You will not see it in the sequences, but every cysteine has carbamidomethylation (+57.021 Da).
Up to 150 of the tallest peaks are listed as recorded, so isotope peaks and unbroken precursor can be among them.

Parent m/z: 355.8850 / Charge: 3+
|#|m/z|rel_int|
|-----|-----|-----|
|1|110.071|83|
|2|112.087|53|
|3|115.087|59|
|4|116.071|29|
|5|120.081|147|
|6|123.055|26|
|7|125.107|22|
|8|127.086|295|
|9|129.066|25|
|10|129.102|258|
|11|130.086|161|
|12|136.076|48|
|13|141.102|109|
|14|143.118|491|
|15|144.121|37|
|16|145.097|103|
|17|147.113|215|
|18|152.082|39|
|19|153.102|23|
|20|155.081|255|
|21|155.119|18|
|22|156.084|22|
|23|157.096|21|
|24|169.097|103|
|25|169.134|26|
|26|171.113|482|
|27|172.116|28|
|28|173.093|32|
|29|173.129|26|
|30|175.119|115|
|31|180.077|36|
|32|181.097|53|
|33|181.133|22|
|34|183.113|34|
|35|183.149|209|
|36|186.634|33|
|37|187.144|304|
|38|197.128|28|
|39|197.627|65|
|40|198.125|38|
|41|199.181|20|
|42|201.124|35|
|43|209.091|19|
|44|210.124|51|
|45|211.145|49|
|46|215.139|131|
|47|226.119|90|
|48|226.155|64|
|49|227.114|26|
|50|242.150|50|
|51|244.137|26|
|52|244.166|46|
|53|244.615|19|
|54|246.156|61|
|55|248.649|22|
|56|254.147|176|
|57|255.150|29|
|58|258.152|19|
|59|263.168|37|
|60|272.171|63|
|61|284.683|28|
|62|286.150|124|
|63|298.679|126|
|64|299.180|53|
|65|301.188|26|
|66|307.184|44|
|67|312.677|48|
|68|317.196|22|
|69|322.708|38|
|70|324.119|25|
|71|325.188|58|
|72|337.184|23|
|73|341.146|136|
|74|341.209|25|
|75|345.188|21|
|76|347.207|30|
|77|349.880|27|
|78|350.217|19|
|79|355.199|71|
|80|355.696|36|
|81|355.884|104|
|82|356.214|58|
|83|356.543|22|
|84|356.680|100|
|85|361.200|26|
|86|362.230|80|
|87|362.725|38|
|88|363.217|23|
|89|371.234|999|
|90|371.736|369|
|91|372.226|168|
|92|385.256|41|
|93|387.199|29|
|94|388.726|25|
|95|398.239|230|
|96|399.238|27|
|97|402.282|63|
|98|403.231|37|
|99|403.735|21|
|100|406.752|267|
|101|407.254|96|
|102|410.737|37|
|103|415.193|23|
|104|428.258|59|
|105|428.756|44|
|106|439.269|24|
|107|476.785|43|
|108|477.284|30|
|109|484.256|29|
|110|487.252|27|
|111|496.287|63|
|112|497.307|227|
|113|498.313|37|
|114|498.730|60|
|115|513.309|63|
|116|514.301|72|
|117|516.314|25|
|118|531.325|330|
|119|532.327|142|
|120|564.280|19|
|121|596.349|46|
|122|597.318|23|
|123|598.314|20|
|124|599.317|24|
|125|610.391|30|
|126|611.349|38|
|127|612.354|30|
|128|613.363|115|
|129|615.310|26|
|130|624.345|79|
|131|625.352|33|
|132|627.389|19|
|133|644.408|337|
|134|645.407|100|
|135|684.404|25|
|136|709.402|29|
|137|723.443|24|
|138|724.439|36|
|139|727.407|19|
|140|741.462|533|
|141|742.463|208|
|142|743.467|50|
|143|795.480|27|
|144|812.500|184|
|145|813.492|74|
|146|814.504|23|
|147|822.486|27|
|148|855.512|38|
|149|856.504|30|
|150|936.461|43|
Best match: T(-h2o)AVAPIERVK - good, 85%
Elemental formula: C48H84N14O13; Cleavages seen: 8 of 9; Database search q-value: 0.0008; Measured neutral mass: 1064.633 Da; Residues the ladder does not order: T1-A2
Annotated peaks:
mz,ion
371.234,y6^2
741.462,y6
143.118,int AV-28
171.113,int AV
371.736,y6^2 13C
644.408,y5
531.325,y4
127.086,a2
406.752,y7^2
129.102,y1-18
155.081,b2
398.239,y7-17^2
147.113,y1
183.149,int PI-28
742.463,y6 13C
812.500,y7
254.147,b3
130.086,y1-17
532.327,y4 13C
286.150,int ER
141.102,int AP-28
355.884,parent^3
169.097,int AP
645.407,y5 13C
407.254,y7^2 13C
362.230,y6-18^2
514.301,y4-17
226.155,a3
513.309,y4-18
496.287,int PIER
402.282,y3
325.188,b4
112.087,imm. R-17
743.467,y6 13C2
242.150,int AVA
211.145,int PI
385.256,y3-17
322.708,y5^2
362.725,y6-17^2
144.121,int AV-28 13C
410.737,b8^2
724.439,y6-17
255.150,b3 13C
172.116,int AV 13C
349.880,parent-18^3
399.238,int IER
156.084,b2 13C
350.217,parent-18^3 13C

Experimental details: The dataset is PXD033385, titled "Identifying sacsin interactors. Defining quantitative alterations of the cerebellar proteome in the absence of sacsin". Species in the dataset: Homo sapiens and Mus musculus. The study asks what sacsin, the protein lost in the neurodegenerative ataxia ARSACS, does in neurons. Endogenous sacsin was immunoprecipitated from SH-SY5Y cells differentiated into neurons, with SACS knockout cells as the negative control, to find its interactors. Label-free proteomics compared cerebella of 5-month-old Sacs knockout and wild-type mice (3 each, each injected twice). Conditions of this sample: strain: C57BL/6; material: cerebellum; genotype: wild type; extract: whole tissue lysate (8 M urea); method: Orbitrap Exploris 480. The digest was prepared with trypsin. Fragmentation used: HCD.